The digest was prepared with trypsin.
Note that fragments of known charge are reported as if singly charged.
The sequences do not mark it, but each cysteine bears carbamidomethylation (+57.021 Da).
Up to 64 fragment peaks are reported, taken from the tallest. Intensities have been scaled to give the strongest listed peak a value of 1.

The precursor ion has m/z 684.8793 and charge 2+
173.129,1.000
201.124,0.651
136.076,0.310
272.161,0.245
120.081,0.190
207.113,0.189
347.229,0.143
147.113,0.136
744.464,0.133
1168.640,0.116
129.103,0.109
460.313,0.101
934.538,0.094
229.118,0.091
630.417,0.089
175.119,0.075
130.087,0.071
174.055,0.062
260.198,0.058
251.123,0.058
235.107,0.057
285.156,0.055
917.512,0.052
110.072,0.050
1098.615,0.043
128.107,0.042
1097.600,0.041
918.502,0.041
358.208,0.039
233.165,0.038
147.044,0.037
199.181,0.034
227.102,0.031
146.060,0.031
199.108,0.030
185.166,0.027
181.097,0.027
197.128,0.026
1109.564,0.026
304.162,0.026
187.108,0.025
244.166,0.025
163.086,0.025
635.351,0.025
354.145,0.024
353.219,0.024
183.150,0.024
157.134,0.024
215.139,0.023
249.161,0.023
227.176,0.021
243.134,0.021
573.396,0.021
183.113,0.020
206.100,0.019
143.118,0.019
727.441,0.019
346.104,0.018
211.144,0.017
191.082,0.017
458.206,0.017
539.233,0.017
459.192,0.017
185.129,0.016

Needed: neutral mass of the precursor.
From (m/z − 1.00728) × 2 we get 1367.744 Da.

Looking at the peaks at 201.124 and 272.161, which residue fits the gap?
The residue mass of alanine (A) is 71.037, which matches the gap of 71.037.

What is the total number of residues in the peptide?
12 residues long.

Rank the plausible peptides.
SIAYW[Trp->Kynurenin]NGLLSLK, fairly confident, 90%

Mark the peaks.
129.103 -> y1-H2O+, 130.087 -> y1-NH3+, 136.076 -> imm(Y), 147.113 -> y1+, 157.134 -> internal-IA-CO, 173.129 -> a2+, 183.113 -> b2-H2O+, 185.129 -> internal-IA, 199.181 -> internal-LL-CO, 201.124 -> b2+, 207.113 -> internal-AY-CO, 227.176 -> internal-LL, 235.107 -> internal-AY, 244.166 -> a3+, 260.198 -> y2+, 272.161 -> b3+, 285.156 -> internal-NGL, 347.229 -> y3+, 354.145 -> internal-YW[Trp->Kynurenin], 460.313 -> y4+, 573.396 -> y5+, 630.417 -> y6+, 727.441 -> y7-NH3+, 744.464 -> y7+, 917.512 -> y8-NH3+, 934.538 -> y8+, 1097.600 -> y9+, 1109.564 -> b10+, 1168.640 -> y10+

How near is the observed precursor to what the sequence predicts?
The calculated m/z is 684.8797, so the error is -0.6 ppm.